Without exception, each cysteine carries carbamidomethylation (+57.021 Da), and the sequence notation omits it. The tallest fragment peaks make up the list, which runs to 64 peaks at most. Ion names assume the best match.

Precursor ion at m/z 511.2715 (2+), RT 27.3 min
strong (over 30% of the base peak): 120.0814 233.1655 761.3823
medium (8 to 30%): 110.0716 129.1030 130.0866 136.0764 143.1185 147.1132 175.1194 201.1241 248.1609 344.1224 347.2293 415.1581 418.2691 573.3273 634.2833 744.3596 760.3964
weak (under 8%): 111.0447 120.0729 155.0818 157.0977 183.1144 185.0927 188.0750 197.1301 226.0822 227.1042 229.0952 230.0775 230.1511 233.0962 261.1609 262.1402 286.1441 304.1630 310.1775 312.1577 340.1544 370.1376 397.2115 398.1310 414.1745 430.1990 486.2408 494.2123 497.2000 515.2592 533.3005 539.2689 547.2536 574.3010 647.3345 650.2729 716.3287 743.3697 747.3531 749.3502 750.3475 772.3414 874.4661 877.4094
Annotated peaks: [(147.1132, "y1"), (248.1609, "y2"), (347.2293, "y3"), (418.2691, "y4"), (533.3005, "y5"), (647.3345, "y6"), (761.3823, "y7"), (874.4661, "y8"), (261.1609, "b2"), (129.1030, "y1-H2O"), (130.0866, "y1-NH3"), (230.1511, "y2-H2O"), (201.1241, "y4-NH3++"), (743.3697, "y7-H2O"), (744.3596, "y7-NH3"), (233.1655, "a2"), (229.0952, "int NN"), (230.0775, "int NN[Deamidated]"), (344.1224, "int NNN[Deamidated]"), (415.1581, "int NNN[Deamidated]A"), (120.0814, "imm(F)")]
Best candidate: FINNN[Deamidated]AVTK
Estimated confidence: probable, 90%
Also possible: FINN[Deamidated]NAVTK, outside chance, 5%
Molecular formula: C45H72N12O15 | Calculated monoisotopic mass: 1020.5240 Da | Precursor error: +4.3 ppm | Share of listed intensity explained: 68% | Backbone bonds with an ion: 8 of 8 | Protein match: Cullin-1 (CUL1, Q13616)

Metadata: The sample was obtained from Homo sapiens. Protein cleavage by trypsin. Fragmentation was done with HCD.